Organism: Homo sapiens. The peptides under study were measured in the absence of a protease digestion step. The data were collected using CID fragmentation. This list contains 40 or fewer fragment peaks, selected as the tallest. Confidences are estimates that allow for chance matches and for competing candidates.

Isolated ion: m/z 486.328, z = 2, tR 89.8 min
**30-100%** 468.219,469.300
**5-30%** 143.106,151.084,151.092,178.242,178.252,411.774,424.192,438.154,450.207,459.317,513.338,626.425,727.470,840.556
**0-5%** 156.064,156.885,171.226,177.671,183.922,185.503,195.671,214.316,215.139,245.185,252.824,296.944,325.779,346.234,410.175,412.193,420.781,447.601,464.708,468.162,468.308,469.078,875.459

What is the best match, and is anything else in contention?
1. KALSLLTLL (0.99)

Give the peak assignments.
245.185: y2 | 346.234: y3 | 411.774: b8-H2O++ | 420.781: b8++ | 459.317: y4 | 513.338: b5 | 626.425: b6 | 727.470: b7 | 840.556: b8